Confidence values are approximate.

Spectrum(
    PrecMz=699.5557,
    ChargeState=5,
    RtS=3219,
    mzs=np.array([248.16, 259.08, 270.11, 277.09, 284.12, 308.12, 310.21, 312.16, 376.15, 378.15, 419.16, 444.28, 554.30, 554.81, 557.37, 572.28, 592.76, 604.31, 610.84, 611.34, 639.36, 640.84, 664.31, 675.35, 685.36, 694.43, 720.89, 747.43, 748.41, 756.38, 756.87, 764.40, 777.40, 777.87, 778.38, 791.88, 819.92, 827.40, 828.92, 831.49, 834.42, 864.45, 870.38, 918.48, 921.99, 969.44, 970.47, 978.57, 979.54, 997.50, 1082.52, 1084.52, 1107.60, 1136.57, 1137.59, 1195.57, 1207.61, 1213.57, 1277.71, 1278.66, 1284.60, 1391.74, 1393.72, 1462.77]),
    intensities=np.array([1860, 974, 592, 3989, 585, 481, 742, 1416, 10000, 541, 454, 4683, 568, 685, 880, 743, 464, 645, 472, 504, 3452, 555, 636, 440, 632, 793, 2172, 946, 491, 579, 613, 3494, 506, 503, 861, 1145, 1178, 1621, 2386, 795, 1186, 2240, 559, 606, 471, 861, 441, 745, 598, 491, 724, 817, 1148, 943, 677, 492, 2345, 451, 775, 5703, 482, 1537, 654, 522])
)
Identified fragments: 248.16 [y(2)]; 259.08 [b(2)-H2O]; 277.09 [b(2)]; 308.12 [SYG internal]; 310.21 [PVI internal]; 312.16 [b(3)-CH4SO]; 376.15 [b(3)]; 444.28 [y(4)]; 554.30 [y(9)²⁺]; 554.81 [y(9)²⁺ iso1]; 557.37 [y(5)]; 572.28 [b(5)]; 610.84 [y(10)²⁺]; 611.34 [y(10)²⁺ iso1]; 639.36 [y(11)²⁺]; 685.36 [b(6)]; 720.89 [y(12)²⁺]; 764.40 [y(13)²⁺]; 791.88 [b(14)²⁺]; 819.92 [y(14)-H2O²⁺]; 827.40 [b(15)²⁺]; 828.92 [y(14)²⁺]; 831.49 [y(7)]; 864.45 [y(15)²⁺]; 1107.60 [y(9)]; 1277.71 [y(11)]
Putative IDs:
#1 M[Oxidation]EVPVIVSNHPEYAALAESYGIEFHHLPVTK - almost certain
Modified residues: oxidation on M1 | Theoretical neutral mass: 3492.7388 Da | Matched intensity: 61% | Cleavages seen: 17 of 30 | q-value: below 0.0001 | Source protein: ACT domain-containing protein (FUG_LOCUS237157, A0A2H3H4M6) | Position in protein: 114-144

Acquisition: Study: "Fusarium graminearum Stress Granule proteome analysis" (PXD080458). Taxon: Fusarium graminearum. The sample: extract: stress granule-enriched fraction. Enzymatic digestion was performed using trypsin. Mass spectrometer used: Q Exactive.